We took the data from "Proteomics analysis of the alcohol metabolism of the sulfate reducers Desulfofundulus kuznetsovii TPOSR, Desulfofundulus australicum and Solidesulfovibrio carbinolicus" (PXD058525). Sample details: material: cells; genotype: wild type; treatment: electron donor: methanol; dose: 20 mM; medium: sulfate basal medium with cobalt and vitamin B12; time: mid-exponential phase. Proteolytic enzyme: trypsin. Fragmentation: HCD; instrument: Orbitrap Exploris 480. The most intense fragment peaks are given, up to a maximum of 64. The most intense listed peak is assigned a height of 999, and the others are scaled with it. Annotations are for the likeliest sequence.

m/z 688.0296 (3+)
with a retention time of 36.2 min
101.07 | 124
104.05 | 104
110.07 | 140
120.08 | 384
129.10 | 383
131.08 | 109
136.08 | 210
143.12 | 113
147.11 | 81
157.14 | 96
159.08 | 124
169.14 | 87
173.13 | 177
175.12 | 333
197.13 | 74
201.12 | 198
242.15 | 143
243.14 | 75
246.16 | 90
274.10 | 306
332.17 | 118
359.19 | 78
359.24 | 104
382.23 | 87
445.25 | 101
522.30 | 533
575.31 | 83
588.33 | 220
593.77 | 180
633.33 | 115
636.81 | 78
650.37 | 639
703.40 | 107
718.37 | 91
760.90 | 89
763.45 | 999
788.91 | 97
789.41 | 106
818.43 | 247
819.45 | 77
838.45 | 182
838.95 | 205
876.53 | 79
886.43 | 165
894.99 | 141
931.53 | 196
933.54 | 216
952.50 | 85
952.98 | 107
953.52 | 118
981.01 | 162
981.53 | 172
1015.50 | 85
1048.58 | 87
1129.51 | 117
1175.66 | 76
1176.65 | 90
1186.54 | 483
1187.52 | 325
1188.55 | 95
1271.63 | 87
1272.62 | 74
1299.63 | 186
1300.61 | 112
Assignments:
175.12 → y1 +R
246.16 → y2 +A
359.24 → y3 +L
522.30 → y4 +Y
650.37 → y5 +Q
763.45 → y6 +L
382.23 → y6(2+)
876.53 → y7 +I
1048.58 → y9 +DG
1176.65 → y10 +Q
788.91 → y13(2+) +RED
838.45 → y14(2+) +V
894.99 → y15(2+) +I
952.50 → y16(2+) +D
981.01 → y17(2+) +G
159.08 → b2 +TG
274.10 → b3 +D
886.43 → b8
1129.51 → b10 +QD
1186.54 → b11 +G
593.77 → b11(2+)
1299.63 → b12 +I
633.33 → y5-17
131.08 → a2
1271.63 → a12
242.15 → int. LQ
101.07 → immonium Q
136.08 → immonium Y
789.41 → y13(2+) 13C
838.95 → y14(2+) 13C
ID: TGDIVREDQDGILQYLAR - very strong
Mods: none | Calculated monoisotopic mass: 2061.0491 Da | Explained intensity: 57% | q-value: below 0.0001 | Source protein: AMP-dependent synthetase/ligase domain-containing protein (C3Y92_20515, A0A4P6HQR6) | Observed mass: 2061.067 Da | Residues whose order the peaks leave open: R6-D8